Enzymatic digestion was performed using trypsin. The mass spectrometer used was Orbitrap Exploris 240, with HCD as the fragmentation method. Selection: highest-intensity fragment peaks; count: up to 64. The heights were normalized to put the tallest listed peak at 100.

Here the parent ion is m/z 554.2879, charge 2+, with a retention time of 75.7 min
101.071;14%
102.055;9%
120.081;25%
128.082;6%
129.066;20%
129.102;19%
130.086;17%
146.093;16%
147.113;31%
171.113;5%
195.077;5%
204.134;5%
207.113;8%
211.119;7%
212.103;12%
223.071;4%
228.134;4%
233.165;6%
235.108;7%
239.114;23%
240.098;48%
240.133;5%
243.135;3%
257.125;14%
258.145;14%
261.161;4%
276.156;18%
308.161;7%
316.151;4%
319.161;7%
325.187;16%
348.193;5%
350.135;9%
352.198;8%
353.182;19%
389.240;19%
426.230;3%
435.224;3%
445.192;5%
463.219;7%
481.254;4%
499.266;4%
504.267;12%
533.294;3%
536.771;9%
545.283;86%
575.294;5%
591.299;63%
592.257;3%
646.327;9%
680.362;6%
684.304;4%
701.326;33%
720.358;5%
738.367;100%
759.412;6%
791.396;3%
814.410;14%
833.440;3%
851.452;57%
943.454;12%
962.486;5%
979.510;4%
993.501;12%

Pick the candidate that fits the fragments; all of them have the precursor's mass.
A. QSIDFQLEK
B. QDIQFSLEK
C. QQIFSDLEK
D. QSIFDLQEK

Chosen: C (QQIFSDLEK). Matched b and y ions per candidate: 4 for A, 4 for B, 10 for C and 3 for D.

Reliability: 0.99
Fragment matches:
147.113,y1
276.156,y2
389.240,y3
504.267,y4
591.299,y5
738.367,y6
851.452,y7
426.230,y7(2+)
979.510,y8
257.125,b2
129.102,y1-18
130.086,y1-17
258.145,y2-18
720.358,y6-18
833.440,y7-18
962.486,y8-17
481.254,y8-18(2+)
239.114,b2-18
240.098,b2-17
352.198,b3-18
353.182,b3-17
499.266,b4-18
701.326,b6-18
814.410,b7-18
943.454,b8-18
101.071,a1
545.283,precursor-18(2+)
207.113,int(FS-28)
233.165,int(IF-28)
235.108,int(FS)
243.135,int(LE)
261.161,int(IF)
316.151,int(SDL)
348.193,int(IFS)
350.135,int(FSD)
445.192,int(SDLE)
463.219,int(IFSD)
102.055,imm. E
120.081,imm. F